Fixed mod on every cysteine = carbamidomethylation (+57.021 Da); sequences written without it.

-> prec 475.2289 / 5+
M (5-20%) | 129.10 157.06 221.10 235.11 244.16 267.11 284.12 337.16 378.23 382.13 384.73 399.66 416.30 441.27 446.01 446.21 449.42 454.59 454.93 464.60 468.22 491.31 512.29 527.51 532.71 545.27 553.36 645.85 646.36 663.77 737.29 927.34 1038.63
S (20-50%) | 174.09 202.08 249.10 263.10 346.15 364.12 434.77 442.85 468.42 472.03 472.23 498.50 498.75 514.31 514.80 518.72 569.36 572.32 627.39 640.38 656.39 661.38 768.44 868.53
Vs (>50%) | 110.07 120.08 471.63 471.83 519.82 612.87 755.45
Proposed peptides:
- EHDYRDEHFDFIQSHIRK - 0.99
Mods: none
Elemental formula: C105H150N32O32
Calculated monoisotopic mass: 2371.1094 Da
Share of listed intensity explained: 45%
Cleavages seen: 11 of 17
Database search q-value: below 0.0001
Measured neutral mass: 2371.108 Da
Peak labels: 110.07: imm(H), 120.08: imm(F), 129.10: y1-H2O+, 249.10: b2-H2O+, 267.11: b2+, 364.12: b3-H2O+, 382.13: b3+, 384.73: y6++, 399.66: b6-H2O++, 416.30: y3+, 441.27: y7++, 449.42: y17^5, 471.63: precursor-H2O^5, 471.83: precursor-NH3^5, 472.03: precursor-NH3^5 iso1, 472.23: precursor-NH3^5 iso2, 514.80: y8++, 532.71: b8-H2O++, 553.36: y4+, 572.32: y9++, 640.38: y5+, 645.85: y10++, 663.77: b10-H2O++, 737.29: b11-H2O++, 768.44: y6+, 927.34: b7-H2O+
Likely interfering peptide: NSSVGLIQLNRPK (3+, m/z 475.94): 202.08: b2+, 244.16: y2+, 627.39: y5+, 755.45: y6+, 868.53: y7+, 1038.63: y9+

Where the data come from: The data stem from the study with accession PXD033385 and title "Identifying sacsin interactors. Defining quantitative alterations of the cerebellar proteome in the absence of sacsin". Species listed for the study: Homo sapiens and Mus musculus. Recorded for this sample: strain: C57BL/6; material: cerebellum; genotype: wild type; extract: whole tissue lysate (8 M urea); method: Orbitrap Exploris 480. Digestion was done with trypsin. Fragmented by HCD.